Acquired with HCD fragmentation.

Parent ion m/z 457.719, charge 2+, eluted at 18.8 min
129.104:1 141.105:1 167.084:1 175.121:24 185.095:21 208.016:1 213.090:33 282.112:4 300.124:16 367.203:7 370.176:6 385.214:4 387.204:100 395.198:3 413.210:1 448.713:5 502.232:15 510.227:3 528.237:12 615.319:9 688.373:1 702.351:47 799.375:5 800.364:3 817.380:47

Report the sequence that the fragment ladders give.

The 2+ precursor ion, m/z 457.719, has neutral mass 913.423 Da.

Series: y; read from: C-terminus; start: water plus a proton (19.018):
y1 175.121: +156.103 = R
y3 387.204: +212.083 = a gap that fits D + P (order open)
y4 502.232: +115.028 = D
y5 615.319: +113.087 = L/I
y6 702.351: +87.032 = S
y7 817.380: +115.029 = D
Going from the last y ion to the whole peptide (MH+): 97.05 = P

b-ion series, N-terminus onward, starting at 1.007 (a proton):
b2 213.090: +212.083 = a gap that fits D + P (order open)
b3 300.124: +87.034 = S
b4 413.210: +113.086 = L/I
b5 528.237: +115.027 = D
Last b -> MH+ - H2O (whole peptide): 368.18 = a stretch that the mass alone does not identify

Combined: PDSLD[212.083 Da]R. These steps give only the mass of each gap. Each L may be isoleucine.

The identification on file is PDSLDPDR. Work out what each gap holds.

212.083 Da is PD, whose residues add up to 212.080.
The peptide's calculated mass is 913.414 Da.

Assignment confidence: 99%
Marked peaks:
175.121: y_1
185.095: a_2
213.090: b_2
282.112: b_3-18
300.124: b_3
370.176: y_3-17
385.214: a_4
387.204: y_3
395.198: b_4-18
413.210: b_4
448.713: p-18(2+)
502.232: y_4
510.227: b_5-18
528.237: b_5
615.319: y_5
702.351: y_6
799.375: y_7-18
817.380: y_7